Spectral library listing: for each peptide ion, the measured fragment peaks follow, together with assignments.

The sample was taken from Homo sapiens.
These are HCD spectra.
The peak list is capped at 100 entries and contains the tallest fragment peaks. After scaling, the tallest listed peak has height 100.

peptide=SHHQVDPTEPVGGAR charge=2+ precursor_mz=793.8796
110.071	10 imm H
155.092	4
175.117	2 y1
225.096	15 b2
248.113	4
249.097	7
266.123	19 internal-HQ
275.122	2 internal-HH
298.140	2
314.135	3 internal-DPT
325.148	2
326.133	3
329.169	2
330.153	3
343.161	2 internal-QVD
344.144	29 b3-H2O
347.180	5
360.197	1 y4
362.155	10 b3
365.189	4 internal-HQV
379.181	3
431.175	3
445.177	4
462.211	1
480.216	16 internal-HQVD
490.213	10 b4
496.284	2
530.244	2
539.289	2 y6-NH3
556.316	27 y6
561.289	2 a5
589.279	6 b5
604.300	2 y12-H2O++
651.256	2
664.317	3
664.824	4
681.836	12 y13++
682.338	12 y13++ M+1
685.359	2 y7
704.305	10 b6
767.356	3
865.449	3 y9-H2O
866.439	3 y9-NH3
883.457	100 y9
981.466	2
998.482	14 y10
1031.448	2 b9
1097.550	16 y11
1207.594	2 y12-H2O
1208.589	8 y12-NH3
1209.578	4
1225.611	10 y12
1362.658	4 y13
Match probability: 0.99

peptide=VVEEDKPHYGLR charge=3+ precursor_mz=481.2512
110.072	2 imm H
120.081	2
129.102	36
130.086	2
136.076	2 imm Y
147.113	5
171.149	67 a2
175.119	9 y1
187.144	2
195.076	2
199.144	13 b2
201.123	9 internal-VE-CO
209.092	1
213.087	2
215.139	1
218.150	2
226.118	17
226.154	3 internal-KP
229.118	8 internal-VE
231.097	4
235.119	4 internal-PH
241.082	6
244.129	12 internal-DK
306.647	1
323.177	2 y5++
328.184	1 b3
337.150	2
345.224	11 y3
355.163	4
356.109	4
356.202	1
357.702	1
371.703	9 y6++
409.200	7
433.137	1
435.751	14 y7++
448.232	2 y11+++
460.278	2
466.192	1
483.618	1
493.263	10 y8++
508.288	13 y4
532.262	2
548.781	12 y9-H2O++
557.784	11 y9++
558.287	11 y9++ M+1
576.337	1
588.374	2
604.296	4
604.796	4
605.775	1
613.300	35 y10-H2O++
622.307	48 y10++
645.349	10 y5
648.740	1
663.336	2 y11-NH3++
671.840	22 y11++
711.396	2
725.378	1 y6-NH3
742.398	100 y6
788.896	1
813.435	4
870.496	6 y7
985.528	6 y8
1167.597	1
1222.279	1
Match probability: 0.99

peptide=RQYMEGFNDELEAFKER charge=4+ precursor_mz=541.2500
112.087	3 imm R-NH3
120.081	90 imm F
129.102	9
130.050	5
130.087	2
136.076	20 imm Y
141.066	2
144.081	4
157.108	7 y1-H2O
157.134	5
169.061	3 internal-EG-H2O
175.119	22 y1
177.102	22 internal-GF-CO
181.061	2
184.071	4
185.055	2
185.128	4
187.071	2 internal-EG
197.128	5
202.082	4 internal-ND-CO
205.097	4 internal-GF
210.621	2
213.050	5
215.139	7 internal-EL-CO
217.081	4 internal-DE-CO
219.113	4 internal-AF
225.122	3 internal-EL-H2O
226.118	1
230.077	14 internal-ND
243.134	6 internal-EL
245.075	11 internal-DE
252.139	3
257.172	4 a2
261.090	3 internal-ME
262.118	5 internal-FN
268.140	4 b2-NH3
272.173	1
276.171	2 internal-FK
285.167	28 b2
304.161	14 y2
325.065	2
325.684	6 y5++
341.107	2 internal-NDE-H2O
342.093	5
358.160	3 internal-DEL
359.120	13 internal-NDE
371.240	4
377.147	2 internal-FND
381.202	9 y6-H2O++
390.205	4 y6++
403.209	2
420.235	43 a3
430.220	2 b3-H2O
431.205	4 b3-NH3
432.257	17 y3
446.748	17 y7++
448.230	100 b3
502.265	14 y8-H2O++
511.270	9 y8++
518.308	8
528.175	3
528.776	3
545.197	4
546.193	2
551.275	22 a4
568.783	12 y9++
579.271	34 b4
579.338	12
580.259	12
581.270	3
608.285	2
617.289	9 y10-NH3++
625.803	17 y10++
626.305	18 y10++ M+1
631.389	6
633.331	2 y5-NH3
650.361	51 y5
680.321	7 a5
699.338	4 y11++
708.312	19 b5
710.324	4
719.334	6 y12-NH3++
727.847	9 y12++
737.342	6 a6
747.327	5 b6-H2O
748.318	5
761.395	5 y6-H2O
762.394	5
765.334	36 b6
779.403	43 y6
783.863	4 y13-NH3++
792.373	1 y13++
884.411	2 a7
892.486	27 y7
912.405	3 b7
1003.518	2 y8-H2O
1004.521	3
1021.525	8 y8
1136.560	5 y9
1250.590	2 y10
Match probability: 0.90

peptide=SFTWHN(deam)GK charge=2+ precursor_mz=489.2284
110.071	6 imm H
120.081	16 imm F
129.066	1
129.102	9 y1-H2O
130.065	1
130.086	4 y1-NH3
136.076	1
144.081	2
147.113	5 y1
155.081	1
159.092	5 imm W
162.091	6
173.092	1
174.066	3
175.119	1
176.107	1
186.124	2 y2-H2O
187.107	1 y2-NH3
204.134	18 y2
207.113	100 a2
221.128	2 internal-FT-CO
226.155	1
235.107	19 b2
249.123	2 internal-FT
253.093	14 internal-HN(deam)
260.139	4 internal-TW-CO
260.197	1
278.125	1
288.135	2 internal-TW
290.150	2
307.119	1
309.157	1
310.112	2 internal-HN(deam)G
318.145	2 b3-H2O
319.162	13 y3
321.653	1 y5++
324.145	6 internal-WH
328.124	4
336.155	5 b3
357.250	2
363.172	5 y6-H2O++
372.178	7 y6++
407.181	2 internal-TWH-H2O
420.198	1
425.193	9 internal-TWH
436.706	3 y7-H2O++
438.209	8 y4-H2O
439.165	4
445.711	5 y7++
456.220	33 y4
471.209	1
476.229	1
479.265	1
480.221	4 precursor-H2O++
493.162	1
496.193	1 internal-WHN(deam)G
503.198	3
504.213	2
520.227	4
522.211	2
536.286	2
537.375	1
540.220	9 internal-TWHN(deam)
551.320	1
582.395	2
597.240	3
603.336	2
607.264	1
615.248	2
624.291	3
625.281	2
631.302	1
635.256	2
642.299	23 y5
674.371	2
699.318	1
725.336	6 y6-H2O
743.346	50 y6
753.329	1
756.311	1 b6-H2O
764.281	1
774.317	4 b6
775.299	1
890.413	2 y7
Match probability: 0.99